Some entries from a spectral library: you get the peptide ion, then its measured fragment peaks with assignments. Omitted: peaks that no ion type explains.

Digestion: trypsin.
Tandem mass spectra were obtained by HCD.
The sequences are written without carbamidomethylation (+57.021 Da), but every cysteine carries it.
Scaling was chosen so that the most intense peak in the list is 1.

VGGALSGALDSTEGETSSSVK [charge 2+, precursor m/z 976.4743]
129.102	0.23 = a2
147.113	0.17 = y1
214.119	0.20 = b3
257.160	0.29 = a4
285.155	0.34 = b4
299.170	0.42 = int. GGAL
370.246	0.27 = a5
398.241	0.14 = b5
595.324	0.17 = b8-H2O
608.321	0.28 = y6
613.331	0.22 = b8
794.389	0.37 = y8
923.431	0.22 = y9
967.467	0.15 = parent-H2O 2+
1024.477	0.27 = y10
1111.509	0.63 = y11
1226.537	1.00 = y12
1339.620	0.77 = y13
1410.644	0.31 = y14
1467.676	0.89 = y15
1536.709	0.15 = y16-H2O
1554.715	1.00 = y16
1667.809	0.16 = y17
Match probability: 0.99

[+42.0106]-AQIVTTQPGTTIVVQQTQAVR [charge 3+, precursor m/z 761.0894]
175.119	0.22 = y1
201.123	0.06 = int. VT
230.113	0.06 = int. TQ
242.113	1.00 = b2
274.187	0.06 = y2
327.202	0.14 = a3
345.223	0.07 = y3
355.198	0.74 = b3
454.266	0.29 = b4
470.263	0.06 = int. PGTTI
473.282	0.08 = y4
555.314	0.09 = b5
569.332	0.08 = int. PGTTIV
574.331	0.16 = y5
638.352	0.09 = b6-H2O
702.390	0.21 = y6
740.416	0.06 = y14-H2O 2+
740.917	0.08 = y14-NH3 2+
749.420	0.27 = y14 2+
804.448	0.10 = y15-H2O 2+
813.430	0.06 = y7-NH3
830.448	0.39 = y7
929.517	0.41 = y8
1028.585	0.42 = y9
1141.670	0.12 = y10
1242.717	0.10 = y11
1497.843	0.26 = y14
Match probability: 0.99

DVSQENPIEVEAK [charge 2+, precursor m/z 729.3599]
129.102	0.17 = y1-H2O
130.086	0.07 = y1-NH3
147.113	0.15 = y1
187.107	0.96 = a2
198.087	0.09 = int. SQ-H2O
215.102	0.50 = b2
216.097	0.44 = int. SQ
218.149	0.26 = y2
258.109	0.10 = int. QE
302.133	0.11 = b3
329.183	0.16 = y3-H2O
340.186	0.11 = int. PIE
345.139	0.16 = int. SQE
347.192	0.21 = y3
412.181	0.12 = b4-H2O
446.259	0.29 = y4
454.229	0.10 = int. ENPI
459.182	0.09 = int. SQEN
559.235	0.09 = b5
568.299	0.04 = int. PIEVE
569.788	0.08 = y10-H2O 2+
575.303	0.23 = y5
613.799	0.04 = y11-NH3 2+
688.385	0.04 = y6
785.439	1.00 = y7
899.479	0.55 = y8
1010.505	0.08 = y9-H2O
1028.526	0.58 = y9
1156.581	0.09 = y10
1243.607	0.25 = y11
Match probability: 0.99

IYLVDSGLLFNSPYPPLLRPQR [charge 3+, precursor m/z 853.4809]
120.081	0.33 = F immonium
136.076	0.64 = Y immonium
171.113	0.06 = int. GL
175.119	0.14 = y1
227.176	0.11 = int. LL
249.160	0.88 = a2
277.154	0.88 = b2
390.237	0.24 = b3
719.404	0.09 = y12 2+
792.933	0.27 = y13 2+
849.476	0.26 = y14 2+
906.025	0.10 = y15 2+
934.538	0.26 = y16 2+
978.045	0.50 = y17 2+
1026.539	0.06 = y18-H2O 2+
1035.560	1.00 = y18 2+
1085.094	0.69 = y19 2+
1141.643	0.94 = y20 2+
1223.181	0.21 = y21 2+
Match probability: 0.90

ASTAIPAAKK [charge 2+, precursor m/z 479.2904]
129.102	0.59 = y1-H2O
130.086	0.05 = y1-NH3
131.082	0.09 = a2
147.113	0.13 = y1
155.081	0.05 = int. TA-H2O
159.077	0.08 = b2
169.097	0.05 = int. PA
173.093	0.10 = int. TA
200.139	0.08 = int. AK
240.134	0.11 = int. PAA
242.114	0.18 = b3-H2O
260.125	0.07 = b3
313.150	0.18 = b4-H2O
331.161	0.14 = b4
346.244	0.05 = y3
368.230	0.16 = int. PAAK
391.249	0.15 = y8-H2O 2+
400.254	0.06 = y8 2+
443.769	0.04 = y9 2+
514.335	1.00 = y5
627.419	0.22 = y6
698.455	0.22 = y7
799.504	0.17 = y8
Match probability: 0.99